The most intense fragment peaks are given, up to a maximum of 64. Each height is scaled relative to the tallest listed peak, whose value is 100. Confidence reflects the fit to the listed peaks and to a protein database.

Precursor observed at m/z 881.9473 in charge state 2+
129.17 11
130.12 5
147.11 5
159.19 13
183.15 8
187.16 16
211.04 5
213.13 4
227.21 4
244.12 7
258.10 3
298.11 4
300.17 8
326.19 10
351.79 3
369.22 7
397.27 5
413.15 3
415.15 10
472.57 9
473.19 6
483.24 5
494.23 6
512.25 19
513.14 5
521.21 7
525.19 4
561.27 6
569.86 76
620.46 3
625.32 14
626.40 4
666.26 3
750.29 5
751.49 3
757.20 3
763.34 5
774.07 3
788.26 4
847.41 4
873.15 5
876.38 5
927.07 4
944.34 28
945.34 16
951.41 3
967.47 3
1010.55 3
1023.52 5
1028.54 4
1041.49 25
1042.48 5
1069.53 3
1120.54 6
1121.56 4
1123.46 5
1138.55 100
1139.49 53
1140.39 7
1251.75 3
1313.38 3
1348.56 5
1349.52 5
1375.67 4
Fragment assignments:
147.11 y1
750.29 y8
847.41 y9
944.34 y10
472.57 y10 2+
1041.49 y11
521.21 y11 2+
1138.55 y12
569.86 y12 2+
1348.56 y14
187.16 b2
300.17 b3
415.15 b4
512.25 b5
625.32 b6
129.17 y1-H2O
473.19 y5-H2O
561.27 y6-NH3
1023.52 y11-H2O
1120.54 y12-H2O
397.27 b4-H2O
494.23 b5-H2O
159.19 a2
513.14 b5 isotope
945.34 y10 isotope
1042.48 y11 isotope
1139.49 y12 isotope
1349.52 y14 isotope
Leading candidate: SVIDPIPPPPGDSDSAAK
Confidence: confident
Other possibilities: -
Mods: none
Monoisotopic mass: 1761.8785 Da
Precursor error: +0.9 ppm
Bonds covered: 10 of 17
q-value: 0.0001
Precursor neutral mass: 1761.880 Da
Residues whose order the peaks leave open: S1-V2, G11-A17

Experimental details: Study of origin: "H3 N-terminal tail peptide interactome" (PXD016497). Taxonomy: Xenopus laevis. Recorded for this sample: material: egg extract; extract: biotinylated H3.3 N-terminal tail peptide pull-down, streptavidin beads. Protease: trypsin. MS/MS on Orbitrap Fusion, fragmentation by HCD. Expect fragment mass errors of up to 0.5 m/z.